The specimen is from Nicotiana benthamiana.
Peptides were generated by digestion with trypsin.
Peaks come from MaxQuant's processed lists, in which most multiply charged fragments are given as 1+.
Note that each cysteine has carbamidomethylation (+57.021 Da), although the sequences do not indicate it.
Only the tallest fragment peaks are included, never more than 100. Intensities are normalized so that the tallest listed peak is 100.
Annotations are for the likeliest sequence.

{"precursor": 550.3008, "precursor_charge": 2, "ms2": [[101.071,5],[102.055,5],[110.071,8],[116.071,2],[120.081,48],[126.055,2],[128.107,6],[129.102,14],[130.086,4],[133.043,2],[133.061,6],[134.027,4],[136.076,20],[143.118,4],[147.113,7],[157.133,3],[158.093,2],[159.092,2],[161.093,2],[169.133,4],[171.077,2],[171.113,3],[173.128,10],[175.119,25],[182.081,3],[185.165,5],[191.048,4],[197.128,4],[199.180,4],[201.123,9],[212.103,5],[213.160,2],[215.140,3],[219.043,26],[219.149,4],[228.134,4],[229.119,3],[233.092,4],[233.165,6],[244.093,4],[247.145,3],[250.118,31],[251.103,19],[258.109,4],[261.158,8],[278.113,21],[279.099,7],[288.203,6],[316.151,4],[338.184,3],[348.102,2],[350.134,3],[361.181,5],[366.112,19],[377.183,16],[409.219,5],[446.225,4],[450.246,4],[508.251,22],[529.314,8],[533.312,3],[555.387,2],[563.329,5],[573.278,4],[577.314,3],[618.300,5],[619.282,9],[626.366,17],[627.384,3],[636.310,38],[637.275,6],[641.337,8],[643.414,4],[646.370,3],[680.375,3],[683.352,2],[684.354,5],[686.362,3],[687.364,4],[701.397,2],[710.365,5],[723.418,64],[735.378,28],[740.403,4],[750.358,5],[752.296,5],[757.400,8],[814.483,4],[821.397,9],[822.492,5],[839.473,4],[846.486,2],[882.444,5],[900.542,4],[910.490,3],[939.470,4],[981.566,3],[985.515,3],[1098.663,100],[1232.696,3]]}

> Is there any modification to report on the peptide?
No modifications to list.

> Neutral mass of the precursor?
1098.587 Da, the result of (m/z minus 1.00728) times 2.

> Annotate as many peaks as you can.
y1 at 147.113; y4 at 529.314; y5 at 626.366; y6 at 723.418; y7 at 822.492; b2 at 278.113; b3 at 377.183; y1-H2O at 129.102; y1-NH3 at 130.086; a2 at 250.118; int PPPWV at 577.314; imm Y at 136.076; imm W at 159.092

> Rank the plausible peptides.
1) NYVPPPWVK | 99%

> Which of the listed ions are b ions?
b2 and b3.